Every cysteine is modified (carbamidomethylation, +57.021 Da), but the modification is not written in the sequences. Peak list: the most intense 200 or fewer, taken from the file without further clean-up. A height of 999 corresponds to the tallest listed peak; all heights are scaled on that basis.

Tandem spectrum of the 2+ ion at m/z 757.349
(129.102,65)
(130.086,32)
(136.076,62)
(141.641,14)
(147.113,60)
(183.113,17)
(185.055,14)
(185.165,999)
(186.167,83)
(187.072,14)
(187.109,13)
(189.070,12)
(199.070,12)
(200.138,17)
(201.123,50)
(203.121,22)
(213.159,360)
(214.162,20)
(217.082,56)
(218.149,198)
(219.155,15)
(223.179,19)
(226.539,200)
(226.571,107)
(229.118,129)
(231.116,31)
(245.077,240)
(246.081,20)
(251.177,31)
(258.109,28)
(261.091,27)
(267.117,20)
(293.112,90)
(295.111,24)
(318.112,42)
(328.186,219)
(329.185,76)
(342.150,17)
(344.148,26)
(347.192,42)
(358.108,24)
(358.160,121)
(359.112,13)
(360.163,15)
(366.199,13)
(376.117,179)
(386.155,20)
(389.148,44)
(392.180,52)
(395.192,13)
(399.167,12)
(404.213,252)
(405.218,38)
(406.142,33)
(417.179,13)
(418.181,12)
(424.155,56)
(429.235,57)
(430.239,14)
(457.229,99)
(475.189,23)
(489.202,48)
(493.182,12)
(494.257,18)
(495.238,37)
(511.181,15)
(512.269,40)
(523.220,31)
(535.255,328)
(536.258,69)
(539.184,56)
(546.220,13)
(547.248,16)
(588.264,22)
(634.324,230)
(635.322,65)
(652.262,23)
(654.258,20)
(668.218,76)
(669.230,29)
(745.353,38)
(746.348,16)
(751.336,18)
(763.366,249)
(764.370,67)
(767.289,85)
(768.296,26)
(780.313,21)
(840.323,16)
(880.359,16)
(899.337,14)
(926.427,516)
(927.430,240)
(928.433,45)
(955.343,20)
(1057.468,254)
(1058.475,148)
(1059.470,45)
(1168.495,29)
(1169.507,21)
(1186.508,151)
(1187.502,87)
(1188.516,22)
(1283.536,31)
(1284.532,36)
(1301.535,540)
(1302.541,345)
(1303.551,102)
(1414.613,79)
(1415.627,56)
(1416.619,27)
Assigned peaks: y1-H2O 129.102, y1-NH3 130.086, imm. Y 136.076, y1 147.113, a2 185.165, a2 iso1 186.167, int. GE 187.072, int. MG 189.070, y2-H2O 200.138, y2-NH3 201.123, int. VM-CO 203.121, b2 213.159, b2 iso1 214.162, int. DE-CO 217.082, y2 218.149, y2 iso1 219.155, int. LD 229.118, int. VM 231.116, int. DE 245.077, int. DE iso1 246.081, int. GEA 258.109, int. EM 261.091, int. MY-CO 267.117, int. YE 293.112, int. MY 295.111, int. MGE 318.112, b3 328.186, y3-H2O 329.185, y3 347.192, int. DEM-H2O 358.108, int. LDE 358.160, int. DEM-H2O iso1 359.112, int. DEM 376.117, int. MGEA 389.148, int. YEV 392.180, y4 404.213, y4 iso1 405.218, int. EMY-H2O 406.142, int. EVMG 417.179, int. EMY 424.155, a4 429.235, a4 iso1 430.239, b4 457.229, int. LDEM 489.202, int. MYEV 523.220, y5 535.255, y5 iso1 536.258, int. DEMY 539.184, b5 588.264, y6 634.324, y6 iso1 635.322, y7-H2O 745.353, b6 751.336, y7 763.366, y7 iso1 764.370, y8 926.427, y8 iso1 927.430, y8 iso2 928.433, y9 1057.468, y9 iso1 1058.475, y9 iso2 1059.470, y10-H2O 1168.495, y10-H2O iso1 1169.507, y10 1186.508, y10 iso1 1187.502, y10 iso2 1188.516, y11-H2O 1283.536, y11-H2O iso1 1284.532, y11 1301.535, y11 iso1 1302.541, y11 iso2 1303.551, y12 1414.613, y12 iso1 1415.627, y12 iso2 1416.619
Call: VLDEMYEVMGEAK, probability 99%
Calculated mass: 1512.6840 Da; Explained intensity: 88%; Bond coverage: 12 of 12; Organism: Fervidobacterium pennivorans; Precursor neutral mass: 1512.683 Da

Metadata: Origin (species): Fervidobacterium pennivorans DSM 9078. Experimental condition: strain: DSM 9078; genome: CP003260. The sample was digested using trypsin. Instrument used: Orbitrap Exploris 480.